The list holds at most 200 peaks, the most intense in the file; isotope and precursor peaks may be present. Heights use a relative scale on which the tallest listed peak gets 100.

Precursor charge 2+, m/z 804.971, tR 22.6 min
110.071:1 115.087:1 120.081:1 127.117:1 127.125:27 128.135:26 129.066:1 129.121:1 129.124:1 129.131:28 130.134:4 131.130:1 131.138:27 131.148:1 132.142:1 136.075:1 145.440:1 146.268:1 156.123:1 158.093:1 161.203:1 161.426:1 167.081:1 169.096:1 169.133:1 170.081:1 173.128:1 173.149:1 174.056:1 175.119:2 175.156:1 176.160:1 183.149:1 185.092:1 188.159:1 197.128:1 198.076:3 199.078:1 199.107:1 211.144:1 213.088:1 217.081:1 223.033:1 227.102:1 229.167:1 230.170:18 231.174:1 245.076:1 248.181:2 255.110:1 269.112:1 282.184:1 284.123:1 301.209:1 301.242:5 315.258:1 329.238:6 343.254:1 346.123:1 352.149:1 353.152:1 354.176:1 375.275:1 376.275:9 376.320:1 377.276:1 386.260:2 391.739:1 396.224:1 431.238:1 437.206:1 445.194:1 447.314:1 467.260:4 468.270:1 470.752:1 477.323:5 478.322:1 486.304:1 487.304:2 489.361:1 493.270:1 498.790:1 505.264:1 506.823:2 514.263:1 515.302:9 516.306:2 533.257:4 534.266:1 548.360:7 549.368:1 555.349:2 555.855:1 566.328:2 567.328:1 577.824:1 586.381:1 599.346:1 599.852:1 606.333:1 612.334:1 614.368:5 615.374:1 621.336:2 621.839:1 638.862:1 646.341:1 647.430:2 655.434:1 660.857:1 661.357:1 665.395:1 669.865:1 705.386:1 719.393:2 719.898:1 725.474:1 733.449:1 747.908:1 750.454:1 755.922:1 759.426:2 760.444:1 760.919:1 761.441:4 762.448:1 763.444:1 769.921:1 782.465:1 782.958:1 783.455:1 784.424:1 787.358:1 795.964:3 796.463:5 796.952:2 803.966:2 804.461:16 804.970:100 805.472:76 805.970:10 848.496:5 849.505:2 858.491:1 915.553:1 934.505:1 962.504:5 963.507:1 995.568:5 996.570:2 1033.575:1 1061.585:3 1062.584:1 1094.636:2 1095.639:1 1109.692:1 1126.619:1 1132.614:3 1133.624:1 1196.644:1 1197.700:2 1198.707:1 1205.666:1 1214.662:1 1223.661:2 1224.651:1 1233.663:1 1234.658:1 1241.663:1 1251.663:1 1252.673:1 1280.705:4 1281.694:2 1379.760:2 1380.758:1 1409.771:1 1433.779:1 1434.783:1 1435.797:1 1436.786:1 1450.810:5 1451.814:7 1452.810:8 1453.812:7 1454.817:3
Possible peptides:
* (tmt)-VGEVFSNVATK(tmt) (0.99)
Mods: a TMT 6/10/11-plex tag on the N-terminus and a TMT 6/10/11-plex tag on K11 | Formula: C67[13C]8H123N15[15N]2O21 | Cleavages seen: 9 of 10 | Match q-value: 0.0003 | Species: Qipengyuania flava | Residues whose order the peaks leave open: S6-N7
Fragment matches: 376.275 (y(1)), 477.323 (y(2)), 548.360 (y(3)), 647.430 (y(4)), 848.496 (y(6)), 995.568 (y(7)), 1094.636 (y(8)), 1280.705 (y(10)), 329.238 (b(1)), 386.260 (b(2)), 515.302 (b(3)), 614.368 (b(4)), 761.441 (b(5)), 962.504 (b(7)), 1061.585 (b(8)), 1132.614 (b(9)), 1233.663 (b(10)), 1205.666 (y(9)-H2O), 301.242 (a(1)), 487.304 (a(3)), 795.964 (p-H2O^2+), 796.463 (p-NH3^2+), 804.970 (p^2+), 120.081 (immonium F), 230.170 (intact tag), 127.125 (reporter), 128.135 (reporter), 129.131 (reporter), 130.134 (reporter), 131.130 (reporter), 131.138 (reporter), 131.148 (reporter), 132.142 (reporter isotope), 231.174 (intact tag isotope), 377.276 (y(1) isotope), 478.322 (y(2) isotope), 516.306 (b(3) isotope), 549.368 (y(3) isotope), 615.374 (b(4) isotope), 762.448 (b(5) isotope), 805.472 (p^2+ isotope), 805.970 (p^2+ 2nd isotope), 849.505 (y(6) isotope), 963.507 (b(7) isotope), 996.570 (y(7) isotope), 1062.584 (b(8) isotope), 1095.639 (y(8) isotope), 1133.624 (b(9) isotope), 1234.658 (b(10) isotope)

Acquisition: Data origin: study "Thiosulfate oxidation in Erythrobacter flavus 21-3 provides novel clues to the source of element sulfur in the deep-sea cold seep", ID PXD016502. Material from Qipengyuania flava was analysed. Cells lysed in 8 M urea with sonication, reduced, alkylated and digested with trypsin; TMT labelled; high-pH reversed-phase fractionation into 18 fractions; nanoLC-MS/MS on a Q Exactive Plus with an EASY-nLC 1000. Sample conditions: strain: 21-3; genome: CP032228; material: cells; genotype: wild type; medium: 2216E marine broth in artificial seawater. The protease used was trypsin. Run on Q Exactive Plus, fragmented with HCD.